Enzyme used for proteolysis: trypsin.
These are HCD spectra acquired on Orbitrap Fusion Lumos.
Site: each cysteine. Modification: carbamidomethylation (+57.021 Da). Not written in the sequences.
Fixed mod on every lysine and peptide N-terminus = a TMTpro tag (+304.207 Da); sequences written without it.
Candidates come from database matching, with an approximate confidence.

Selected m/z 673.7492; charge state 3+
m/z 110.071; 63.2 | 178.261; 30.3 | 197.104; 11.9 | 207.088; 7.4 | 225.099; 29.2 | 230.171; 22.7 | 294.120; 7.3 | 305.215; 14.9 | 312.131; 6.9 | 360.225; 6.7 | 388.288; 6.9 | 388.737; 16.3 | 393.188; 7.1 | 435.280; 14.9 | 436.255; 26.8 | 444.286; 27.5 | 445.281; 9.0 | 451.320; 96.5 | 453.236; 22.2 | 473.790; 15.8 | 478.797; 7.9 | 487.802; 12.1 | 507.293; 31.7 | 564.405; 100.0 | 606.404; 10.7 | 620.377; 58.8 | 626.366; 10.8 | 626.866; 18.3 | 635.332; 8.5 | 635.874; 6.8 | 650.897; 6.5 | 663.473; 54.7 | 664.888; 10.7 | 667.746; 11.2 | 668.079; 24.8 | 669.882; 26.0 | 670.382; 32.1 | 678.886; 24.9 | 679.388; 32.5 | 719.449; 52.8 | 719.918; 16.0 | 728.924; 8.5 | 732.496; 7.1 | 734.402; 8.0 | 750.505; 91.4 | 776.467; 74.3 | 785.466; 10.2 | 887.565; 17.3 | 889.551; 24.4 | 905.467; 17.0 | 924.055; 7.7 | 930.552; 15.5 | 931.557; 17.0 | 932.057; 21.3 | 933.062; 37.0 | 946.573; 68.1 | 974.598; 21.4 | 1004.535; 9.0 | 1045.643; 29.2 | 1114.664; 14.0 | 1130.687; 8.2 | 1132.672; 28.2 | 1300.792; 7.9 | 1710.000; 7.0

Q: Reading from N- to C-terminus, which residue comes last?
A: K, that is, lysine.

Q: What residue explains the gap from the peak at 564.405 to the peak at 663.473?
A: The peaks are 99.068 apart, matching valine (V) with residue mass 99.068.

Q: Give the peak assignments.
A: 110.071 -> imm. H, 197.104 -> int. SH-CO, 207.088 -> int. SH-H2O, 225.099 -> int. SH, 294.120 -> int. SHS-H2O, 305.215 -> whole tag, 312.131 -> int. SHS, 435.280 -> y5-H2O 2+, 436.255 -> b1, 444.286 -> y5 2+, 451.320 -> y1, 478.797 -> y6-H2O 2+, 487.802 -> y6 2+, 507.293 -> b2, 564.405 -> y2, 620.377 -> b3, 626.366 -> b10-H2O 2+, 650.897 -> y10 2+, 663.473 -> y3, 667.746 -> precursor-H2O 3+, 668.079 -> precursor-NH3 3+, 669.882 -> b11-H2O 2+, 670.382 -> b11-H2O 2+ M+1, 678.886 -> b11 2+, 679.388 -> b11 2+ M+1, 719.449 -> b4, 732.496 -> y4-H2O, 750.505 -> y4, 776.467 -> b5, 887.565 -> y5, 889.551 -> b6, 946.573 -> b7, 974.598 -> y6, 1045.643 -> b8, 1114.664 -> b9-H2O, 1130.687 -> y8, 1132.672 -> b9, 1300.792 -> y10

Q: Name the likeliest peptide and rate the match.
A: MALVGLGVSHSVLK (near certain, 99%)

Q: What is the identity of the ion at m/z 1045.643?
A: The signal at m/z 1045.643 is annotated b8: the first 8 residues (MALVGLGV), charge 1+.

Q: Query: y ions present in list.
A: y1, y2, y3, y4, y5, y6, y8 and y10.

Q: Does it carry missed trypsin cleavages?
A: Zero.